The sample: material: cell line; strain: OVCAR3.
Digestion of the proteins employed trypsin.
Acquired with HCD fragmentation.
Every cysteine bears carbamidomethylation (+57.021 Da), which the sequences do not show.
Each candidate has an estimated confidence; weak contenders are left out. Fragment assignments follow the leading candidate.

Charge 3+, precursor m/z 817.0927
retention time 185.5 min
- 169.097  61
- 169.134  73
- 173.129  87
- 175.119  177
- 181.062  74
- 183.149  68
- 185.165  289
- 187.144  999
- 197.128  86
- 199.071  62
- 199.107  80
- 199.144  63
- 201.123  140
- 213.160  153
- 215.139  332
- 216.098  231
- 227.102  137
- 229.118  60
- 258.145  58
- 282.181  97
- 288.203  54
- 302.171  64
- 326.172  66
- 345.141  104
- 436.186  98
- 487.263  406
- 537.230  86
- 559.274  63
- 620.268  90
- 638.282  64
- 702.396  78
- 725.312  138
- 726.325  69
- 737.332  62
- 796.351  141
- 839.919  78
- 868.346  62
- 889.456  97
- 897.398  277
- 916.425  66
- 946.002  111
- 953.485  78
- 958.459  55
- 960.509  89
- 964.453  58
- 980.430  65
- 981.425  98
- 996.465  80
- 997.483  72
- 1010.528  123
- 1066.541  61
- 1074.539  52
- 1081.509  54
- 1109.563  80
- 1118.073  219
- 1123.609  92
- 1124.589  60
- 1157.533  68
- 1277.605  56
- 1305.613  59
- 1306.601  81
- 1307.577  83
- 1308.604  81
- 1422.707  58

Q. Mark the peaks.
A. y3 +CEK (436.19) | y4 +T (537.23) | y5 +T (638.28) | y6 +S (725.31) | y7 +A (796.35) | y8 +T (897.40) | y9 +V (996.47) | y10 +L (1109.56) | y15++ (839.92) | y16++ +V (889.46) | y17++ +L (946.00) | y18++ +E (1010.53) | y19++ +Q (1074.54) | y20++ +S (1118.07) | b2 +TL (215.14) | b3 +S (302.17) | b5 +QE (559.27) | y2-H2O (258.15) | y5-H2O (620.27) | y12-H2O (1277.61) | b2-H2O (197.13) | a2 (187.14) | int. LS-CO (173.13) | int. LV-CO (185.17) | int. LS (201.12) | int. LV (213.16) | int. SQ (216.10) | int. SQE (345.14)

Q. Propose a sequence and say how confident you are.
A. TLSQELVNLRGELVTASTTCEK
Confidence: confident
Not ruled out: none found

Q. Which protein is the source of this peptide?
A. Microtubule-associated tumor suppressor 1 (MTUS1, Q9ULD2), residues 956 to 977.

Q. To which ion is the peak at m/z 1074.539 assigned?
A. What appears at m/z 1074.539 is y19++, namely the last 19 residues (QELVNLRGELVTASTTCEK), charge 2+.

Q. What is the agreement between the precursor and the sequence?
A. theoretical_mz=817.0916; error=+1.3 ppm.

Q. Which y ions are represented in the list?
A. y3, y4, y5, y6, y7, y8, y9, y10, y15, y16, y17, y18, y19 and y20.